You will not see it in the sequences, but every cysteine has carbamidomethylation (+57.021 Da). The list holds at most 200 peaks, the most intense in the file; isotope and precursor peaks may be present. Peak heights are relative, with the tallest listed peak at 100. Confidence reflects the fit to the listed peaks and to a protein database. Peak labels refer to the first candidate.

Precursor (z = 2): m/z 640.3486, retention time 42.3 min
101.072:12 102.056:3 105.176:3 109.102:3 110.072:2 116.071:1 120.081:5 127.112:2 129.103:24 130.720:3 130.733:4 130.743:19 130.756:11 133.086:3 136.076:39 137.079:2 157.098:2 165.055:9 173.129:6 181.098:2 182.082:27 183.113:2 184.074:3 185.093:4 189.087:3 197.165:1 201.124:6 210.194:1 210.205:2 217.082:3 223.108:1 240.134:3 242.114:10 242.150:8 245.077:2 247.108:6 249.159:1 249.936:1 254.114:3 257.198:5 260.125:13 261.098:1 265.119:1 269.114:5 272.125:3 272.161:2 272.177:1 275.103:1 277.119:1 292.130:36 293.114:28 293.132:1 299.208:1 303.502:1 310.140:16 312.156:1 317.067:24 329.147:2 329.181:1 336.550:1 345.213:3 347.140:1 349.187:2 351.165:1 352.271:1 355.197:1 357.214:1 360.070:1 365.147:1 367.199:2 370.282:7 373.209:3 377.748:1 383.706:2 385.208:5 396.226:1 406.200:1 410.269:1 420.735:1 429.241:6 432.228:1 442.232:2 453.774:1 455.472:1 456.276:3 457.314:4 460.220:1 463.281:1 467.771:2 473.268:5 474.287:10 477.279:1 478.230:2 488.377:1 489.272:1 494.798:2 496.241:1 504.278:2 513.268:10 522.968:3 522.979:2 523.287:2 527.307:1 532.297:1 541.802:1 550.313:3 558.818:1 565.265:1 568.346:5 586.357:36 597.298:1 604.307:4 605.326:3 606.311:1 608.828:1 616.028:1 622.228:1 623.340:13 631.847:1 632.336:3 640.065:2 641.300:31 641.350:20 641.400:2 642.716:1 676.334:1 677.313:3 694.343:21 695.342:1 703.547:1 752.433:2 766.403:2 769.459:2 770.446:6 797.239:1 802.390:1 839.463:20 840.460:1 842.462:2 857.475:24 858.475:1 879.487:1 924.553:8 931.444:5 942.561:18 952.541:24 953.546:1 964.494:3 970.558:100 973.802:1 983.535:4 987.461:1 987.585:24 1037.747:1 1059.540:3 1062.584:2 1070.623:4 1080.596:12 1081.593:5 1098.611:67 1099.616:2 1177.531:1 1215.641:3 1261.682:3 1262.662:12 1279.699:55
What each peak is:
* 182.08 = y1
* 310.14 = y2
* 694.34 = y6
* 257.20 = b2
* 370.28 = b3
* 457.31 = b4
* 586.36 = b5
* 770.45 = b7
* 857.48 = b8
* 429.24 = b8^2
* 970.56 = b9
* 1098.61 = b10
* 292.13 = y2-H2O
* 293.11 = y2-NH3
* 406.20 = y3-NH3
* 676.33 = y6-H2O
* 677.31 = y6-NH3
* 352.27 = b3-H2O
* 568.35 = b5-H2O
* 752.43 = b7-H2O
* 839.46 = b8-H2O
* 952.54 = b9-H2O
* 942.56 = a9
* 1070.62 = a10
* 1279.70 = parent
* 157.10 = int. PS-CO
* 173.13 = int. LS-CO
* 183.11 = int. LS-H2O
* 185.09 = int. PS
* 189.09 = int. SE-CO
* 201.12 = int. LS
* 217.08 = int. SE
* 242.15 = int. LQ
* 254.11 = int. PSS-H2O
* 272.13 = int. PSS
* 329.18 = int. SLQ
* 385.21 = int. PSSL
* 513.27 = int. PSSLQ
* 101.07 = Imm-Q
* 102.06 = Imm-E
* 136.08 = Imm-Y
* 137.08 = Imm-Y M+1
* 293.13 = y2-H2O M+1
* 695.34 = y6 M+1
* 840.46 = b8-H2O M+1
* 858.48 = b8 M+1
* 953.55 = b9-H2O M+1
* 1099.62 = b10 M+1
First choice: KKLSEPSSLQY (99%)
PTMs: none; Calculated mass: 1278.6820 Da; Mass error: +0.5 ppm; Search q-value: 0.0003; Protein: 3-hydroxy-3-methylglutaryl-coenzyme A reductase (HMGCR, P04035); Measured neutral mass: 1278.683 Da

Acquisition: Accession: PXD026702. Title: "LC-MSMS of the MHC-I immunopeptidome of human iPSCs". The sample was obtained from Homo sapiens. Digestion: none; peptides measured without protease treatment. The peptides were measured on Q Exactive HF.